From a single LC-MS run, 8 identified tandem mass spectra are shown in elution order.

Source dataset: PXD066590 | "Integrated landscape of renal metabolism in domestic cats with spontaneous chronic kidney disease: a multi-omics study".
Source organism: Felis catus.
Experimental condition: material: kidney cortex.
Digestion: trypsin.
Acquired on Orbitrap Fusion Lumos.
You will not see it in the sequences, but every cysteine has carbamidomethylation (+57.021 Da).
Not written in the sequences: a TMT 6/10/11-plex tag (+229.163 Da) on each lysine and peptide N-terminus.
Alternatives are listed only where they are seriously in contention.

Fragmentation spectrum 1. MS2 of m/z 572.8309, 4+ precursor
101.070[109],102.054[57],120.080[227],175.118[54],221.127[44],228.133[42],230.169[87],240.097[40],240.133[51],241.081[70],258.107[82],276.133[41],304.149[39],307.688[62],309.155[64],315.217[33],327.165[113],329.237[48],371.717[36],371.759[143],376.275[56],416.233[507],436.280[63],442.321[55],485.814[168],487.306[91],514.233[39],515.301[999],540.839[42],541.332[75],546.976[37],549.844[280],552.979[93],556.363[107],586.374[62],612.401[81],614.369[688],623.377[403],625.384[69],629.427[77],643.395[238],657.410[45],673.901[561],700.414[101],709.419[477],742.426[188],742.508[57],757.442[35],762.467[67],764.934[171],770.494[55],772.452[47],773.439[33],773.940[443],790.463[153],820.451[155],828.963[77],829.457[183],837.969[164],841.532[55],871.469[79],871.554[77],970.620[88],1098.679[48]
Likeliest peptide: ADVVQEATFQVELPKR (confident)
Modifications: only the fixed ones
Calculated mass: 2287.2942 Da
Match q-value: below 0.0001
Marked peaks:
101.070[109] <immonium Q>,102.054[57] <immonium E>,120.080[227] <immonium F>,175.118[54] <y1>,221.127[44] <none>,228.133[42] <internal VQ>,230.169[87] <cleaved tag>,240.097[40] <internal QE-H2O>,240.133[51] <none>,241.081[70] <none>,258.107[82] <internal QE>,276.133[41] <internal FQ>,304.149[39] <none>,307.688[62] <none>,309.155[64] <none>,315.217[33] <y3²⁺>,327.165[113] <none>,329.237[48] <none>,371.717[36] <none>,371.759[143] <y4²⁺>,376.275[56] <none>,416.233[507] <b2>,436.280[63] <y5²⁺>,442.321[55] <none>,485.814[168] <y6²⁺>,487.306[91] <a3>,514.233[39] <none>,515.301[999] <b3>,540.839[42] <y7-H2O²⁺>,541.332[75] <y7-NH3²⁺>,546.976[37] <none>,549.844[280] <y7²⁺>,552.979[93] <none>,556.363[107] <none>,586.374[62] <a4>,612.401[81] <y3-NH3>,614.369[688] <b4>,623.377[403] <y8²⁺>,625.384[69] <none>,629.427[77] <y3>,643.395[238] <none>,657.410[45] <none>,673.901[561] <y9²⁺>,700.414[101] <y10-H2O²⁺>,709.419[477] <y10²⁺>,742.426[188] <b5>,742.508[57] <y4>,757.442[35] <none>,762.467[67] <none>,764.934[171] <y11-H2O²⁺>,770.494[55] <none>,772.452[47] <none>,773.439[33] <none>,773.940[443] <y11²⁺>,790.463[153] <none>,820.451[155] <none>,828.963[77] <y12-H2O²⁺>,829.457[183] <y12-NH3²⁺>,837.969[164] <y12²⁺>,841.532[55] <none>,871.469[79] <b6>,871.554[77] <y5>,970.620[88] <y6>,1098.679[48] <y7>

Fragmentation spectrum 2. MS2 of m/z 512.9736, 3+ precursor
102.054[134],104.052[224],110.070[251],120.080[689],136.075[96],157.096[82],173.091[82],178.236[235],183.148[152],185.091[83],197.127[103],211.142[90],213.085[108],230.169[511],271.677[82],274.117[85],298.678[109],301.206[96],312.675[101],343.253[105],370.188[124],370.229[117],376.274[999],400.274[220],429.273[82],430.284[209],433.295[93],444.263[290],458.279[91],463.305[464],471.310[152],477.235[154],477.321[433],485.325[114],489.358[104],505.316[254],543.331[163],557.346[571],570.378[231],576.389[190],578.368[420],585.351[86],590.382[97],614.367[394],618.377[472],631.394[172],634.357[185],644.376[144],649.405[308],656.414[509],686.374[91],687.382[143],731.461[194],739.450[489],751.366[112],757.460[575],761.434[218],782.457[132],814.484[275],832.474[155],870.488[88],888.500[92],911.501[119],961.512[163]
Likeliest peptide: VDLVTMATTK (confident)
Modifications: only the fixed ones
Calculated mass: 1535.8999 Da
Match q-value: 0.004
Marked peaks:
102.054[134] <none>,104.052[224] <immonium M>,110.070[251] <none>,120.080[689] <none>,136.075[96] <none>,157.096[82] <none>,173.091[82] <none>,178.236[235] <none>,183.148[152] <none>,185.091[83] <none>,197.127[103] <none>,211.142[90] <none>,213.085[108] <none>,230.169[511] <cleaved tag>,271.677[82] <none>,274.117[85] <none>,298.678[109] <none>,301.206[96] <none>,312.675[101] <none>,343.253[105] <none>,370.188[124] <none>,370.229[117] <none>,376.274[999] <y1>,400.274[220] <none>,429.273[82] <none>,430.284[209] <none>,433.295[93] <none>,444.263[290] <b2>,458.279[91] <none>,463.305[464] <none>,471.310[152] <none>,477.235[154] <none>,477.321[433] <y2>,485.325[114] <none>,489.358[104] <none>,505.316[254] <none>,543.331[163] <none>,557.346[571] <b3>,570.378[231] <none>,576.389[190] <none>,578.368[420] <y3>,585.351[86] <none>,590.382[97] <none>,614.367[394] <none>,618.377[472] <none>,631.394[172] <y4-H2O>,634.357[185] <none>,644.376[144] <none>,649.405[308] <y4>,656.414[509] <b4>,686.374[91] <none>,687.382[143] <none>,731.461[194] <none>,739.450[489] <b5-H2O>,751.366[112] <none>,757.460[575] <b5>,761.434[218] <none>,782.457[132] <none>,814.484[275] <none>,832.474[155] <none>,870.488[88] <b6-H2O>,888.500[92] <b6>,911.501[119] <none>,961.512[163] <none>

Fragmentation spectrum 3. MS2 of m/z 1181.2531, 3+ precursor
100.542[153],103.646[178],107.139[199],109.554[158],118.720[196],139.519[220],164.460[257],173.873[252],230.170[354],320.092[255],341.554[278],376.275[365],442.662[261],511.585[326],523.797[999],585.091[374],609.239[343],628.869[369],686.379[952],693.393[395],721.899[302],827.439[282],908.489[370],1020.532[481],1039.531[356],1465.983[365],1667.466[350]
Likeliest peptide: SAADKDPIDALSGDFDSCPTPTETSEK (probable)
Modifications: only the fixed ones
Calculated mass: 3540.7386 Da
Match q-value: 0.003
Marked peaks:
100.542[153] <none>,103.646[178] <none>,107.139[199] <none>,109.554[158] <none>,118.720[196] <none>,139.519[220] <none>,164.460[257] <none>,173.873[252] <none>,230.170[354] <cleaved tag>,320.092[255] <none>,341.554[278] <none>,376.275[365] <y1>,442.662[261] <none>,511.585[326] <none>,523.797[999] <b6²⁺>,585.091[374] <none>,609.239[343] <none>,628.869[369] <b8²⁺>,686.379[952] <b9²⁺>,693.393[395] <y4>,721.899[302] <b10²⁺>,827.439[282] <none>,908.489[370] <none>,1020.532[481] <y7>,1039.531[356] <none>,1465.983[365] <none>,1667.466[350] <none>

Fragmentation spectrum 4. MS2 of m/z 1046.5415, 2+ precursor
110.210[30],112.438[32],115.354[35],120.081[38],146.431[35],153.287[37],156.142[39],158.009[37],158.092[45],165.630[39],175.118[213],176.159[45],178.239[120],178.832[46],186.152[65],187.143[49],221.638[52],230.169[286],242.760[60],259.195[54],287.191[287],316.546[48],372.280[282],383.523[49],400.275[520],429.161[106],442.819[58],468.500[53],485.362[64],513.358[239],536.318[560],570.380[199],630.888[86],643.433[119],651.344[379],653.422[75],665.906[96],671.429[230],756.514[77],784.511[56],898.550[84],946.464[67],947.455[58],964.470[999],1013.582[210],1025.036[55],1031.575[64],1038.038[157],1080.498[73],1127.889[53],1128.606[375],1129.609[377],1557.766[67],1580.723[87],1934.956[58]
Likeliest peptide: GLLGTLNDDPTDDFTLR (confident)
Modifications: only the fixed ones
Calculated mass: 2091.0687 Da
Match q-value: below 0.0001
Marked peaks:
110.210[30] <none>,112.438[32] <none>,115.354[35] <none>,120.081[38] <immonium F>,146.431[35] <none>,153.287[37] <none>,156.142[39] <none>,158.009[37] <none>,158.092[45] <y1-NH3>,165.630[39] <none>,175.118[213] <y1>,176.159[45] <none>,178.239[120] <none>,178.832[46] <none>,186.152[65] <none>,187.143[49] <none>,221.638[52] <none>,230.169[286] <cleaved tag>,242.760[60] <none>,259.195[54] <a1>,287.191[287] <b1>,316.546[48] <none>,372.280[282] <a2>,383.523[49] <none>,400.275[520] <b2>,429.161[106] <internal DDPT>,442.819[58] <none>,468.500[53] <none>,485.362[64] <a3>,513.358[239] <b3>,536.318[560] <y4>,570.380[199] <b4>,630.888[86] <none>,643.433[119] <a5>,651.344[379] <y5>,653.422[75] <b5-H2O>,665.906[96] <none>,671.429[230] <b5>,756.514[77] <a6>,784.511[56] <b6>,898.550[84] <b7>,946.464[67] <y8-H2O>,947.455[58] <none>,964.470[999] <y8>,1013.582[210] <b8>,1025.036[55] <none>,1031.575[64] <none>,1038.038[157] <none>,1080.498[73] <none>,1127.889[53] <none>,1128.606[375] <b9>,1129.609[377] <b9 isotope>,1557.766[67] <none>,1580.723[87] <none>,1934.956[58] <none>

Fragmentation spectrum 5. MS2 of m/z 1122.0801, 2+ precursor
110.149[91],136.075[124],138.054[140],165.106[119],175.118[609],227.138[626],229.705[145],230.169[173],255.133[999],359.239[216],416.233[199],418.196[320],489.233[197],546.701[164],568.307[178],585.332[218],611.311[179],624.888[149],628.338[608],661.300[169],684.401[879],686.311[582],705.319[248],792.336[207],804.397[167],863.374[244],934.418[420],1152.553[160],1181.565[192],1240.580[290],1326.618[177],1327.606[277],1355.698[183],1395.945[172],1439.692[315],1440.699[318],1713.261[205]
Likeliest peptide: GECSEAALAAALADVPELAR (probable)
Modifications: only the fixed ones
Calculated mass: 2242.1466 Da
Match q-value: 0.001
Marked peaks:
110.149[91] <none>,136.075[124] <none>,138.054[140] <none>,165.106[119] <none>,175.118[609] <y1>,227.138[626] <none>,229.705[145] <none>,230.169[173] <cleaved tag>,255.133[999] <none>,359.239[216] <y3>,416.233[199] <b2>,418.196[320] <none>,489.233[197] <none>,546.701[164] <none>,568.307[178] <y5-NH3>,585.332[218] <y5>,611.311[179] <none>,624.888[149] <none>,628.338[608] <none>,661.300[169] <none>,684.401[879] <y6>,686.311[582] <none>,705.319[248] <none>,792.336[207] <b5>,804.397[167] <none>,863.374[244] <b6>,934.418[420] <b7>,1152.553[160] <none>,1181.565[192] <none>,1240.580[290] <none>,1326.618[177] <none>,1327.606[277] <none>,1355.698[183] <none>,1395.945[172] <none>,1439.692[315] <none>,1440.699[318] <none>,1713.261[205] <none>

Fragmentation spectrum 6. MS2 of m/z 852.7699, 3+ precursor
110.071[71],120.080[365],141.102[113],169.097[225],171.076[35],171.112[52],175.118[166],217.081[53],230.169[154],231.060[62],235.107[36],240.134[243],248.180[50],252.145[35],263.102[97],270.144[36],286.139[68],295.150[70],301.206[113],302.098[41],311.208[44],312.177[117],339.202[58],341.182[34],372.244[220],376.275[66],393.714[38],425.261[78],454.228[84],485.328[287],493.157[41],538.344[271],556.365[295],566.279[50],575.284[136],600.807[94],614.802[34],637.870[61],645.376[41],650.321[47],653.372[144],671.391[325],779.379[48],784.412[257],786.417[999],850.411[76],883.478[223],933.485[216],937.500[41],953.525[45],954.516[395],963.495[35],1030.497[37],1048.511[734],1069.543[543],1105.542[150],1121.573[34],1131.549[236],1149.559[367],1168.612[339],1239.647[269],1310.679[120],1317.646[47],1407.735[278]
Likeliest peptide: AALADDFDTPAAVDAVMDLIHR (confident)
Modifications: only the fixed ones
Calculated mass: 2555.2893 Da
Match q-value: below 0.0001
Marked peaks:
110.071[71] <immonium H>,120.080[365] <immonium F>,141.102[113] <internal PA-CO>,169.097[225] <internal PA>,171.076[35] <none>,171.112[52] <internal AV>,175.118[166] <y1>,217.081[53] <internal DT>,230.169[154] <cleaved tag>,231.060[62] <internal DD>,235.107[36] <internal DF-CO>,240.134[243] <internal PAA>,248.180[50] <none>,252.145[35] <none>,263.102[97] <internal DF>,270.144[36] <internal TPA>,286.139[68] <internal AVD>,295.150[70] <y2-NH3>,301.206[113] <b1>,302.098[41] <internal ADD>,311.208[44] <none>,312.177[117] <y2>,339.202[58] <internal PAAV>,341.182[34] <internal TPAA>,372.244[220] <b2>,376.275[66] <none>,393.714[38] <none>,425.261[78] <y3>,454.228[84] <internal PAAVD>,485.328[287] <b3>,493.157[41] <internal DDFD>,538.344[271] <y4>,556.365[295] <b4>,566.279[50] <none>,575.284[136] <none>,600.807[94] <none>,614.802[34] <none>,637.870[61] <none>,645.376[41] <none>,650.321[47] <none>,653.372[144] <y5>,671.391[325] <b5>,779.379[48] <none>,784.412[257] <y6>,786.417[999] <b6>,850.411[76] <none>,883.478[223] <y7>,933.485[216] <b7>,937.500[41] <none>,953.525[45] <none>,954.516[395] <y8>,963.495[35] <none>,1030.497[37] <b8-H2O>,1048.511[734] <b8>,1069.543[543] <y9>,1105.542[150] <none>,1121.573[34] <none>,1131.549[236] <b9-H2O>,1149.559[367] <b9>,1168.612[339] <y10>,1239.647[269] <y11>,1310.679[120] <y12>,1317.646[47] <b11>,1407.735[278] <y13>

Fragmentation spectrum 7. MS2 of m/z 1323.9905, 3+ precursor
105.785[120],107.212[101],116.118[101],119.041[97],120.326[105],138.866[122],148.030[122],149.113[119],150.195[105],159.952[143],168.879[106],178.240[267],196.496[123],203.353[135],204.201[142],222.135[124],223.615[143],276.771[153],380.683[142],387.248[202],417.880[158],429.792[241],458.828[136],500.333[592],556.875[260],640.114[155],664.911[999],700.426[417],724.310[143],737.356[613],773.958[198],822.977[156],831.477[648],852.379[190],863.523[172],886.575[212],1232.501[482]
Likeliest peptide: KDAILLTDAFDFTDQSLNSALGCYDGNVYER (probable)
Modifications: only the fixed ones
Calculated mass: 3968.9508 Da
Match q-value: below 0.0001
Marked peaks:
105.785[120] <none>,107.212[101] <none>,116.118[101] <none>,119.041[97] <none>,120.326[105] <none>,138.866[122] <none>,148.030[122] <none>,149.113[119] <none>,150.195[105] <none>,159.952[143] <none>,168.879[106] <none>,178.240[267] <none>,196.496[123] <none>,203.353[135] <none>,204.201[142] <none>,222.135[124] <none>,223.615[143] <none>,276.771[153] <none>,380.683[142] <none>,387.248[202] <b3²⁺>,417.880[158] <none>,429.792[241] <none>,458.828[136] <none>,500.333[592] <b5²⁺>,556.875[260] <b6²⁺>,640.114[155] <none>,664.911[999] <b8²⁺>,700.426[417] <b9²⁺>,724.310[143] <none>,737.356[613] <y6>,773.958[198] <b10²⁺>,822.977[156] <none>,831.477[648] <b11²⁺>,852.379[190] <y7>,863.523[172] <none>,886.575[212] <b4>,1232.501[482] <y10>

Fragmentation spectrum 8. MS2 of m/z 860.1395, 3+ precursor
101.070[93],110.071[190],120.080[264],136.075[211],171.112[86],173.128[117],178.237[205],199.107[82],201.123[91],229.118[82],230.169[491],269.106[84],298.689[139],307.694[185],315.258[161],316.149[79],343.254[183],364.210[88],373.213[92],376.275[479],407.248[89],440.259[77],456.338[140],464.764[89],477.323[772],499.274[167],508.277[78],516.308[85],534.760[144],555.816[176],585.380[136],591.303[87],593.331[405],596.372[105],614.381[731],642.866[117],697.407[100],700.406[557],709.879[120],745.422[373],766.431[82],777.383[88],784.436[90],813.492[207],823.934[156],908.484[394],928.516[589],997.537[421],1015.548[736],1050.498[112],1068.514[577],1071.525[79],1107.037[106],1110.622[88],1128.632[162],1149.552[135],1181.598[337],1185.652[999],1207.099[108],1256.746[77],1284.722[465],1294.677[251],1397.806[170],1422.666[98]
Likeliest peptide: ILEDLDSLGVLICYMHTK (confident)
Modifications: only the fixed ones
Calculated mass: 2577.3952 Da
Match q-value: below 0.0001
Marked peaks:
101.070[93] <none>,110.071[190] <immonium H>,120.080[264] <none>,136.075[211] <immonium Y>,171.112[86] <internal LG>,173.128[117] <internal SL-CO>,178.237[205] <none>,199.107[82] <none>,201.123[91] <internal SL>,229.118[82] <internal DL>,230.169[491] <cleaved tag>,269.106[84] <internal MH>,298.689[139] <y3-H2O²⁺>,307.694[185] <y3²⁺>,315.258[161] <a1>,316.149[79] <internal LDS>,343.254[183] <b1>,364.210[88] <y4-H2O²⁺>,373.213[92] <y4²⁺>,376.275[479] <y1>,407.248[89] <none>,440.259[77] <none>,456.338[140] <b2>,464.764[89] <none>,477.323[772] <y2>,499.274[167] <none>,508.277[78] <none>,516.308[85] <none>,534.760[144] <y6²⁺>,555.816[176] <none>,585.380[136] <b3>,591.303[87] <y7²⁺>,593.331[405] <none>,596.372[105] <y3-H2O>,614.381[731] <y3>,642.866[117] <none>,697.407[100] <none>,700.406[557] <b4>,709.879[120] <none>,745.422[373] <y4>,766.431[82] <none>,777.383[88] <none>,784.436[90] <none>,813.492[207] <b5>,823.934[156] <none>,908.484[394] <y5>,928.516[589] <b6>,997.537[421] <none>,1015.548[736] <b7>,1050.498[112] <y6-H2O>,1068.514[577] <y6>,1071.525[79] <none>,1107.037[106] <none>,1110.622[88] <b8-H2O>,1128.632[162] <b8>,1149.552[135] <none>,1181.598[337] <y7>,1185.652[999] <b9>,1207.099[108] <none>,1256.746[77] <none>,1284.722[465] <b10>,1294.677[251] <y8>,1397.806[170] <b11>,1422.666[98] <none>